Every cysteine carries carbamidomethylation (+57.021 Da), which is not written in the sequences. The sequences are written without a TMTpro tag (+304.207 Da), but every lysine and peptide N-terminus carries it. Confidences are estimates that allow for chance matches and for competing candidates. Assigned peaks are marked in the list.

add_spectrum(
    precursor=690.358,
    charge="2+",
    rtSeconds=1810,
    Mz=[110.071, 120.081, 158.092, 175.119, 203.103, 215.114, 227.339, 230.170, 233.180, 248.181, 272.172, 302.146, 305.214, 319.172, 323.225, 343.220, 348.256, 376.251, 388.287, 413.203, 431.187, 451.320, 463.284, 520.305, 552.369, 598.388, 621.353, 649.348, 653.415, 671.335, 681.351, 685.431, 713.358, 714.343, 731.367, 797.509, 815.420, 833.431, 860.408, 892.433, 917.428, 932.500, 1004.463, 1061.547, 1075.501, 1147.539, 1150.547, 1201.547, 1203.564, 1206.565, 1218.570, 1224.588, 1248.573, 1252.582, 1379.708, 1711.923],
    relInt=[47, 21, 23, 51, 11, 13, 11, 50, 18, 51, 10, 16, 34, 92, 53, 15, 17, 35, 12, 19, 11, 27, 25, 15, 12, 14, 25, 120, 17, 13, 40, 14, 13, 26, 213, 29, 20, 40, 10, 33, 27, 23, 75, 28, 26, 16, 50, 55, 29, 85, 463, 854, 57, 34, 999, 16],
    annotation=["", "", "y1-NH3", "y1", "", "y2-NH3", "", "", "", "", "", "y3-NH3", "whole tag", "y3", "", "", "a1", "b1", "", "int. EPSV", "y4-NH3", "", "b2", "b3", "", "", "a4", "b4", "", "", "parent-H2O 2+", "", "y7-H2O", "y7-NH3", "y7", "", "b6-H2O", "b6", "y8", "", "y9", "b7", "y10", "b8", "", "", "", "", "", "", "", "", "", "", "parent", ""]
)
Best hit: ASGEPSVESGR
P(correct): 99%
Calculated monoisotopic mass: 1378.7013 Da | Organism: Rattus norvegicus | Neutral mass: 1378.701 Da | Order not fixed by the main ion series: P5-S6, S9-G10

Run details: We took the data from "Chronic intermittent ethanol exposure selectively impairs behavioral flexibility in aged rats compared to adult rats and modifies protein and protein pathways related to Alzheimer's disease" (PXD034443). The specimen is from Rattus norvegicus. Sample conditions: material: hippocampus; time: young adult (8 weeks old at start); tmt mix: ethanol gavage and water gavage rats; fraction: 8. For digestion, trypsin was used. The instrument used was Q Exactive HF.